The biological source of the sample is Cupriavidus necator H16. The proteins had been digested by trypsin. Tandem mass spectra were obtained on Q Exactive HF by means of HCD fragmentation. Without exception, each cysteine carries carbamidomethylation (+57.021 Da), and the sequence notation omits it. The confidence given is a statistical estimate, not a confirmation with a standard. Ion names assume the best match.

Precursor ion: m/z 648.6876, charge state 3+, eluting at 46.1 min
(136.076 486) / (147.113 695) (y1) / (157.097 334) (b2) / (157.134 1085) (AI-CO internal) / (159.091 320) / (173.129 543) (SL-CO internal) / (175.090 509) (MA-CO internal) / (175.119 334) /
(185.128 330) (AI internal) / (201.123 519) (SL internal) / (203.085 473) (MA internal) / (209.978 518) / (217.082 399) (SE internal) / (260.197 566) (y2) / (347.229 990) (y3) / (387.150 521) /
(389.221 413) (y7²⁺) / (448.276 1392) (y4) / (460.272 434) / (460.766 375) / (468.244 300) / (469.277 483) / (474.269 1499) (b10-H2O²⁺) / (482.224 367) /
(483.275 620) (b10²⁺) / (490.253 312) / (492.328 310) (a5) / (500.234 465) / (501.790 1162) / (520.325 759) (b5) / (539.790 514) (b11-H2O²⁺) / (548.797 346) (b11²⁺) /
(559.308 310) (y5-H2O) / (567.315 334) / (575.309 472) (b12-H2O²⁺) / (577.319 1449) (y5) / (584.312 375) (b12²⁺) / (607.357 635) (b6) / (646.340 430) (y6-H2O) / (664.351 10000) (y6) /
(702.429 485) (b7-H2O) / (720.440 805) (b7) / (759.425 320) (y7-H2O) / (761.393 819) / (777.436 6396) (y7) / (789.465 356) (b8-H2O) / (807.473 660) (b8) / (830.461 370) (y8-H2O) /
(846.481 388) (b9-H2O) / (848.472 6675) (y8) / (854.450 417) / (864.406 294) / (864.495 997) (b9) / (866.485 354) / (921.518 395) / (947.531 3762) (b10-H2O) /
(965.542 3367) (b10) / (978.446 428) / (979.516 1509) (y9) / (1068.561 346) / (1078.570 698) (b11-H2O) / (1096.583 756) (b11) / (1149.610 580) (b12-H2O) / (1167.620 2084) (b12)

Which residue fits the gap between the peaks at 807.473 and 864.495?
The two peaks differ by 57.022; this matches glycine (G), residue mass 57.021.

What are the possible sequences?
VGILHSLSGTMAISETSLK, very strong